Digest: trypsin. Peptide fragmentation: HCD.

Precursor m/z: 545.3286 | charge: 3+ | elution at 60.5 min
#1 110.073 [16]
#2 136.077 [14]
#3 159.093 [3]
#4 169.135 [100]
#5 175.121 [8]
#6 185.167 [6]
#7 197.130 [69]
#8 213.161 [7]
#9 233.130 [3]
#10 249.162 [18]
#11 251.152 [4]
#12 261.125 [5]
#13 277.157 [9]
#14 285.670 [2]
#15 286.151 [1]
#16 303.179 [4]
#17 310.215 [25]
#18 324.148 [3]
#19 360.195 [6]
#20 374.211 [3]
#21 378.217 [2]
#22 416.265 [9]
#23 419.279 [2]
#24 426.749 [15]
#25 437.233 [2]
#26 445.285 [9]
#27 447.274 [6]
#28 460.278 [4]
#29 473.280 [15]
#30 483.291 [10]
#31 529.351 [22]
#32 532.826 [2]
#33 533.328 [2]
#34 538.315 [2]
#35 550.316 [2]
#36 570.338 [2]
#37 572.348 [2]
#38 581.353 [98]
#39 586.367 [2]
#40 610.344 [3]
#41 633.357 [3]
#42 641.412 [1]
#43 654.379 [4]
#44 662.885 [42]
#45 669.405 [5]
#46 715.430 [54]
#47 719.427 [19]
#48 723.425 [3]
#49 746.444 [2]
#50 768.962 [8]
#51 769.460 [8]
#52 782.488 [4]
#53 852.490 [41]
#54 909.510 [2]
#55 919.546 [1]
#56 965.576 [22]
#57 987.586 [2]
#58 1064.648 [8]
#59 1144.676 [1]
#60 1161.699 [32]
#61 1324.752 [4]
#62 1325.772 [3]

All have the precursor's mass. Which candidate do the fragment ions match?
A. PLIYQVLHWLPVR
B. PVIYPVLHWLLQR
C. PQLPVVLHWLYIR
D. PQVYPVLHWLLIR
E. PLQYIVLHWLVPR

Candidate B.

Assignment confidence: 99%
Explained peaks:
169.135	a2
581.353	y9^2+
197.130	b2
715.430	y5
662.885	y10^2+
852.490	y6
1161.699	y9
310.215	b3
529.351	y4
965.576	y7
719.427	y11^2+
249.162	internal-IY-CO
110.073	imm(H)
426.749	y6^2+
473.280	b4
136.077	imm(Y)
483.291	y7^2+
416.265	y3
277.157	internal-IY
445.285	a4
769.460	y12^2+ iso1
1064.648	y8
175.121	y1
768.962	y12^2+
213.161	internal-VI
447.274	internal-PVLH
360.195	internal-YPV
185.167	internal-VI-CO
261.125	internal-YP
669.405	b6
303.179	y2
251.152	internal-LH
782.488	b7
1324.752	y10
460.278	b8^2+
233.130	internal-YP-CO
374.211	internal-IYP
159.093	imm(W)
633.357	internal-PVLHW
324.148	internal-HW
533.328	y8^2+ iso1
532.826	y8^2+
570.338	b5
437.233	internal-LHW
746.444	internal-PVLHWL
550.316	internal-LHWL
641.412	a6
286.151	y2-NH3
919.546	b8
1144.676	y9-NH3